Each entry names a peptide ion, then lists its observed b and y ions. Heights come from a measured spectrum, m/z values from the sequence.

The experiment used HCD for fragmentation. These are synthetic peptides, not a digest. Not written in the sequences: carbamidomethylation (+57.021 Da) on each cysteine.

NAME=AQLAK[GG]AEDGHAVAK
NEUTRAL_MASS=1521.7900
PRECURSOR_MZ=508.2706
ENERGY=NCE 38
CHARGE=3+
Product m/z | intensity | Annotation
:--- | :--- | :---
147.113 | 0.29 | y1
200.103 | 1.00 | b2
218.150 | 0.41 | y2
263.161 | 0.07 | y5^2
291.672 | 0.06 | y6^2
313.187 | 0.14 | b3
317.218 | 0.17 | y3
349.185 | 0.08 | y7^2
388.255 | 0.23 | y4
413.706 | 0.02 | y8^2
449.225 | 0.06 | y9^2
525.314 | 0.07 | y5
570.294 | 0.20 | y10^2
582.336 | 0.26 | y6
605.812 | 0.11 | y11^2
662.354 | 0.03 | y12^2
697.363 | 0.28 | y7
826.405 | 0.35 | y8
897.442 | 0.81 | y9
1139.580 | 0.08 | y10
//

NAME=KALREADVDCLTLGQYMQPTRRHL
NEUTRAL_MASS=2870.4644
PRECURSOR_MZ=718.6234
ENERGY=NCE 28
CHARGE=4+
Product m/z | intensity | Annotation
:--- | :--- | :---
132.102 | 0.06 | y1
269.161 | 0.03 | y2
392.719 | 0.10 | b7^2
442.253 | 0.06 | b8^2
499.767 | 0.19 | b9^2
534.284 | 0.08 | y13^3
579.782 | 0.22 | b10^2
601.317 | 0.06 | y9^2
625.322 | 0.03 | y15^3
636.324 | 0.20 | b11^2
665.346 | 0.13 | y10^2
686.848 | 0.41 | b12^2
693.857 | 1.00 | y11^2
743.390 | 0.03 | b13^2
750.399 | 0.55 | y12^2
784.431 | 0.07 | b7
800.922 | 0.95 | y13^2
857.464 | 0.22 | y14^2
883.500 | 0.05 | b8
891.451 | 0.03 | y22^3
914.130 | 0.04 | b23^3
915.130 | 0.10 | y23^3
937.480 | 0.16 | y15^2
994.993 | 0.11 | y16^2
998.527 | 0.08 | b9
1044.527 | 0.04 | y17^2
1158.557 | 0.04 | b10
1271.641 | 0.02 | b11
//

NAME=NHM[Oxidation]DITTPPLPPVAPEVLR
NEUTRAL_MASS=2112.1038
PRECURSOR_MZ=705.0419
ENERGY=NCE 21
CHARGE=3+
Product m/z | intensity | Annotation
:--- | :--- | :---
463.705 | 0.03 | b8^2
489.293 | 1.00 | y9^2
512.232 | 0.07 | b9^2
568.774 | 0.05 | b10^2
613.367 | 0.02 | y5
617.300 | 0.07 | b11^2
627.255 | 0.01 | b5
642.887 | 0.26 | y12^2
728.303 | 0.02 | b6
829.351 | 0.12 | b7
880.525 | 0.08 | y8
977.578 | 0.19 | y9
1136.541 | 0.24 | b10
1187.715 | 0.02 | y11
//

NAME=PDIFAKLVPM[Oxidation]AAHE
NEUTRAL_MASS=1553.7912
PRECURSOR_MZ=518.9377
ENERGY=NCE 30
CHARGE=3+
Product m/z | intensity | Annotation
:--- | :--- | :---
148.060 | 0.27 | y1
213.087 | 0.53 | b2
285.119 | 0.23 | y2
326.171 | 0.22 | b3
336.145 | 0.47 | y6^2
336.689 | 0.03 | b6^2
356.156 | 0.06 | y3
385.679 | 0.04 | y7^2
393.231 | 0.20 | b7^2
427.194 | 0.05 | y4
442.766 | 0.14 | b8^2
473.239 | 0.08 | b4
506.268 | 0.03 | y9^2
541.787 | 0.11 | y10^2
544.277 | 0.11 | b5
564.810 | 0.03 | b10^2
574.229 | 0.05 | y5
615.321 | 0.18 | y11^2
671.282 | 1.00 | y6
671.863 | 0.23 | y12^2
704.376 | 0.03 | b13^2
729.376 | 0.29 | y13^2
770.350 | 0.16 | y7
785.456 | 0.15 | b7
883.434 | 0.11 | y8
884.524 | 0.04 | b8
//

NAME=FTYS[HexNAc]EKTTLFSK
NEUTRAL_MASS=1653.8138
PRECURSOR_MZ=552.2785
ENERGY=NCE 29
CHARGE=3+
Product m/z | intensity | Annotation
:--- | :--- | :---
147.113 | 0.31 | y1
234.145 | 0.74 | y2
249.123 | 1.00 | b2
381.213 | 0.42 | y3
412.187 | 0.02 | b3
494.297 | 0.12 | y4
595.345 | 0.18 | y5
622.324 | 0.10 | y9^2
696.393 | 0.43 | y6
703.856 | 0.49 | y10^2
754.380 | 0.18 | y11^2
754.861 | 0.13 | b11^2
824.488 | 0.40 | y7
953.530 | 0.30 | y8
//

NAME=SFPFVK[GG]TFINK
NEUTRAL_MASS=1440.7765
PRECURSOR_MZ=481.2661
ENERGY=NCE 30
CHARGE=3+
Product m/z | intensity | Annotation
:--- | :--- | :---
147.113 | 0.11 | y1
235.108 | 0.24 | b2
261.156 | 0.31 | y2
311.682 | 0.01 | y5^2
332.160 | 0.02 | b3
374.240 | 0.13 | y3
432.751 | 0.03 | y6^2
482.285 | 0.06 | y7^2
521.308 | 0.14 | y4
555.819 | 0.07 | y8^2
604.345 | 1.00 | y9^2
622.356 | 0.21 | y5
864.494 | 0.16 | y6
963.562 | 0.20 | y7
1110.631 | 0.09 | y8
//

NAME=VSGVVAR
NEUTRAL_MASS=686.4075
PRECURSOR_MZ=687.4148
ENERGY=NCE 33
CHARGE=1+
Product m/z | intensity | Annotation
:--- | :--- | :---
175.119 | 0.87 | y1
244.129 | 0.33 | b3
246.156 | 0.09 | y2
343.198 | 1.00 | b4
345.224 | 0.05 | y3
442.266 | 0.23 | b5
444.293 | 0.04 | y4
501.314 | 0.05 | y5
513.303 | 0.07 | b6
588.346 | 0.07 | y6
//

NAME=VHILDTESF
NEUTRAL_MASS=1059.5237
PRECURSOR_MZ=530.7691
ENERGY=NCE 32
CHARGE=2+
Product m/z | intensity | Annotation
:--- | :--- | :---
166.086 | 1.00 | y1
237.135 | 0.47 | b2
253.118 | 0.70 | y2
340.192 | 0.02 | b6^2
350.219 | 0.57 | b3
448.230 | 0.01 | b8^2
463.303 | 0.15 | b4
578.330 | 0.20 | b5
679.377 | 0.14 | b6
808.420 | 0.17 | b7
895.452 | 0.07 | b8
//

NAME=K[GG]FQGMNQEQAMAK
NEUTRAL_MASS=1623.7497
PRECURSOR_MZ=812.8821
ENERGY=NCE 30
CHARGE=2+
Product m/z | intensity | Annotation
:--- | :--- | :---
147.113 | 0.16 | y1
218.150 | 0.33 | y2
349.190 | 0.24 | y3
390.214 | 0.31 | b2
420.228 | 0.24 | y4
518.272 | 0.47 | b3
548.286 | 0.18 | y5
575.294 | 0.06 | b4
638.791 | 0.09 | b10^2
677.329 | 0.16 | y6
706.334 | 0.14 | b5
805.387 | 0.11 | y7
919.430 | 0.39 | y8
1050.471 | 0.20 | y9
1107.492 | 1.00 | y10
1235.551 | 0.64 | y11
1276.574 | 0.07 | b10
1382.619 | 0.23 | y12
//